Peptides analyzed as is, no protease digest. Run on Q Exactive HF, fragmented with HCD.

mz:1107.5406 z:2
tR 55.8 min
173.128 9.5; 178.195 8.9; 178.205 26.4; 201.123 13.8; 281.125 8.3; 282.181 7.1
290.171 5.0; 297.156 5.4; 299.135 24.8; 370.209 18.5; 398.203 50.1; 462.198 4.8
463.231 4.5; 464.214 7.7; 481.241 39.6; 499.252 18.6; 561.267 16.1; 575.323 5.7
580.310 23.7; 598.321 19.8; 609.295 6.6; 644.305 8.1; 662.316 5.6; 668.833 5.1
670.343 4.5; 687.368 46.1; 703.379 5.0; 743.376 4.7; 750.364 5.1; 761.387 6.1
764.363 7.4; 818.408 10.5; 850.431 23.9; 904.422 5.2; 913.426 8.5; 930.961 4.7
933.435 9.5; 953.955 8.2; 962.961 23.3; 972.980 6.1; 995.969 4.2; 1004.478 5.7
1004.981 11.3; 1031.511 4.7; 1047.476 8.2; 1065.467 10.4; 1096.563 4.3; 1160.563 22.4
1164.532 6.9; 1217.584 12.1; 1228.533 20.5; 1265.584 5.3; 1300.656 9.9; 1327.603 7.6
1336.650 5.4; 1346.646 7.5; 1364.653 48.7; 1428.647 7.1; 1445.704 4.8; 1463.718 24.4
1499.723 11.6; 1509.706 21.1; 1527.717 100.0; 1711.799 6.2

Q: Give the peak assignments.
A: 173.13 a2; 201.12 b2; 281.13 internal-PSN-H2O; 282.18 b3-H2O; 290.17 y3; 299.14 internal-PSN; 398.20 internal-PSNV; 462.20 internal-YPSN; 499.25 internal-PSNVT; 575.32 b5; 598.32 internal-PSNVTV; 609.30 b13^2; 670.34 y7-NH3; 687.37 y7; 703.38 b7; 764.36 b15^2; 818.41 b8; 850.43 y8; 904.42 b18-H2O^2; 913.43 b18^2; 933.44 b9; 953.96 b19-H2O^2; 962.96 b19^2; 1004.48 b20-H2O^2; 1004.98 b20-H2O^2 isotope; 1047.48 b11; 1096.56 b12-CH4SO; 1160.56 b12; 1217.58 b13; 1300.66 b14-CH4SO; 1336.65 a14; 1346.65 b14-H2O; 1364.65 b14; 1463.72 b15-CH4SO; 1499.72 a15; 1509.71 b15-H2O; 1527.72 b15; 1711.80 b17

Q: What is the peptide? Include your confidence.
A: {"VTVKM(ox)GADDGGLGFYPSNVTVA": "99%"}

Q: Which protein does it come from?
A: Plastocyanin (LOC112295042, A9RDX6), residues 70 to 91.

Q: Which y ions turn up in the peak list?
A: y3, y7 and y8.

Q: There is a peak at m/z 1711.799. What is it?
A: m/z: 1711.799 | Ion: b17 | Description: the first 17 residues (VTVKMGADDGGLGFYPS), charge 1+

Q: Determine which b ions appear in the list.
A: b2, b5, b7, b8, b9, b11, b12, b13, b14, b15, b17, b18 and b19.